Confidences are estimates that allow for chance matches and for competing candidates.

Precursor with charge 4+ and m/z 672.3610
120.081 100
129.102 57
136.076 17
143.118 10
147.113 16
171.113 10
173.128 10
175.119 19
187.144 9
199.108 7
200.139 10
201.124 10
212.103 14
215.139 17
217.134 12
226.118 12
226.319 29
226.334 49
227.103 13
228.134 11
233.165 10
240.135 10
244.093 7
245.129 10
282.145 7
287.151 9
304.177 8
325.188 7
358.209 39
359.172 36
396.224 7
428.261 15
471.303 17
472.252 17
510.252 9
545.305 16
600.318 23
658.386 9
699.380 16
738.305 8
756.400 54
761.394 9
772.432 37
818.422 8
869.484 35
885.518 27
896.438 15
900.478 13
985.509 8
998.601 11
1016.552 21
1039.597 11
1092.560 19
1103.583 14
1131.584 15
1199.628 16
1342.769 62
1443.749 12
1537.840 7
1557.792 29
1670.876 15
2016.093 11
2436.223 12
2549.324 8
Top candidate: KQKIEGSEPTTPFNLFIGNLNPNK (very likely)
Monoisotopic mass: 2685.4126 Da
Precursor mass error: +0.8 ppm
Matched intensity: 44%
Bonds covered: 11 of 23
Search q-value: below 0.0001
Protein: Nucleolin (Ncl, P13383)
Protein's organism: Rattus norvegicus
Precursor neutral mass: 2685.415 Da
Order not fixed by the main ion series: K1-E8, P9-T11, P12-F13, N19-L20, P22-N23
Fragment assignments:
b2-H2O²⁺: 120.081
y1-H2O: 129.102
y7: 756.400
y3: 358.209
int PFN: 359.172
y8: 869.484
b14: 1557.792
b11²⁺: 600.318
y9: 1016.552
y4: 472.252
y6: 699.380
y1: 147.113
b11: 1199.628
b15: 1670.876
b8: 900.478
b13: 1443.749
b2-NH3: 240.135
int LNP: 325.188
Likely co-fragmented peptide: RDFKVDQEIINIIQER/3 at m/z 672.70, with y1 175.119, y4 545.305, y5 658.386, b6 761.394, y6 772.432, y7 885.518, y8 998.601, b9 1131.584

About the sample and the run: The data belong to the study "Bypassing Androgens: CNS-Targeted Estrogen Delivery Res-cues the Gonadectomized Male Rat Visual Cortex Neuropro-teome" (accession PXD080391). Sample source (organism): Rattus norvegicus. Sample details: strain: Brown Norway; material: visual cortex. The protease used was trypsin. Mass spectrometer used: Orbitrap Exploris 480.